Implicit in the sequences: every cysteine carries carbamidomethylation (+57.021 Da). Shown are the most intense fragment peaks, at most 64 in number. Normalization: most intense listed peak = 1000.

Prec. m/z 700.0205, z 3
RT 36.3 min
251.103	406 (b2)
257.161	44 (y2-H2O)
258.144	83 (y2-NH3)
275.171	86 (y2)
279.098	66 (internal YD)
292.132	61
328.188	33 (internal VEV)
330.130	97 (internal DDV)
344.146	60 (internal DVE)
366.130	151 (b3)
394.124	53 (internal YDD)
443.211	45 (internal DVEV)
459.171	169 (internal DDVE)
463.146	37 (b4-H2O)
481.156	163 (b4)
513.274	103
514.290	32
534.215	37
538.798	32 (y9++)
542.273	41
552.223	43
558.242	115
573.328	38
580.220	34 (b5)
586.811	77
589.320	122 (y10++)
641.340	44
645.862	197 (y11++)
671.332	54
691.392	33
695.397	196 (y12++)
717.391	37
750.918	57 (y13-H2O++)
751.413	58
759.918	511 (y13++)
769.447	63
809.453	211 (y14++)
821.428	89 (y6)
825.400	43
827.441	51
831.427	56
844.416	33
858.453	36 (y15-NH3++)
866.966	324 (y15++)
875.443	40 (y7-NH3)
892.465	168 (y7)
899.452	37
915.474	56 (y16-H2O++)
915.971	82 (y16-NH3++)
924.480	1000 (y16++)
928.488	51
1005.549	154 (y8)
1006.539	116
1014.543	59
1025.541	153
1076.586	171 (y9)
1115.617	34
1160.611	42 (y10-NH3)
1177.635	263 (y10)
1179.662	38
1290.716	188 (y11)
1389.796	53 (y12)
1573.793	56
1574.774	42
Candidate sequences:
1. SYDDVEVLTALANRFEQK - 0.99
Modifications: none | Theoretical neutral mass: 2097.0378 Da | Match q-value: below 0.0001 | From protein: Cyclic nucleotide-binding domain protein (MXAN_6248, Q1CYZ6) | Residues: 97-114 | Organism: Myxococcus xanthus | Observed mass: 2097.040 Da
Probable co-eluting peptide: LDFPTSVVGYFR [z=2] - y4 542.273, y5 641.340, y7 827.441, y8 928.488, y9 1025.541

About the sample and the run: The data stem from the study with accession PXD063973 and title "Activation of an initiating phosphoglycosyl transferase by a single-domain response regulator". Derived from Myxococcus xanthus DK 1622. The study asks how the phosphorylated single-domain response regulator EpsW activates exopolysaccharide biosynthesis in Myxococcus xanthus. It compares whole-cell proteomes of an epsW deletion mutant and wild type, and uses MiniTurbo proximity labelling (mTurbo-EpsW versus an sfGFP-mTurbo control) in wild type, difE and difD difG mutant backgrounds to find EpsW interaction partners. Sample details: strain: DK1622 background; material: cells. Enzyme used for proteolysis: trypsin. Instrument and fragmentation method: Orbitrap Exploris 480, HCD.